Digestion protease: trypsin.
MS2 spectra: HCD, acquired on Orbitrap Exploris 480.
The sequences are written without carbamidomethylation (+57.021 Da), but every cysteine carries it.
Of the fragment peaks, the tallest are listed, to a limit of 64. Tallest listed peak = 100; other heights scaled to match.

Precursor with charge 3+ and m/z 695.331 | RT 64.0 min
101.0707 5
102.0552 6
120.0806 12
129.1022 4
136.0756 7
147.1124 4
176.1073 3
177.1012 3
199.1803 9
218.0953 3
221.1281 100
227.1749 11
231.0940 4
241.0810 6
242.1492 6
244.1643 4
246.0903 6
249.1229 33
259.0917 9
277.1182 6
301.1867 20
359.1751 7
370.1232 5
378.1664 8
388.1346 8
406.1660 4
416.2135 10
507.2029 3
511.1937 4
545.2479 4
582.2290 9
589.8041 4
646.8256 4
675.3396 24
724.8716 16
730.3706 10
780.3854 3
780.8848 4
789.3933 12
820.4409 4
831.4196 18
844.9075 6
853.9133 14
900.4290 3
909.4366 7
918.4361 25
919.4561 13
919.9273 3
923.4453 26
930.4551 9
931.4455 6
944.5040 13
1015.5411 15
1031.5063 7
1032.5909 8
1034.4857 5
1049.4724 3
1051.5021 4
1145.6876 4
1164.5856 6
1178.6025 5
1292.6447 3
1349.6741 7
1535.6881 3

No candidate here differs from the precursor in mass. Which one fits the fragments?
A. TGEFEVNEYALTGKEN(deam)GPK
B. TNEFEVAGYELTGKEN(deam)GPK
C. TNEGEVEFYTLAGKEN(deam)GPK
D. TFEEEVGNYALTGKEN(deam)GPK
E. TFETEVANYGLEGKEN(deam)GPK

The answer is D.

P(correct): 98%
Fragment annotation: 102.0552 imm(E); 120.0806 imm(F); 129.1022 y1-H2O; 136.0756 imm(Y); 147.1124 y1; 221.1281 a2; 241.0810 int. EE-H2O; 244.1643 y2; 249.1229 b2; 259.0917 int. EE; 277.1182 int. FE; 301.1867 y3; 370.1232 int. EEE-H2O; 378.1664 b3; 388.1346 int. EEE; 416.2135 y4; 507.2029 b4; 589.8041 y11++; 646.8256 y12++; 675.3396 y13++; 724.8716 y14++; 730.3706 y7; 780.3854 y15-H2O++; 780.8848 y15-NH3++; 789.3933 y15++; 831.4196 y8; 844.9075 y16-H2O++; 853.9133 y16++; 909.4366 y17-H2O++; 918.4361 y17++; 944.5040 y9; 1015.5411 y10; 1178.6025 y11; 1292.6447 y12; 1349.6741 y13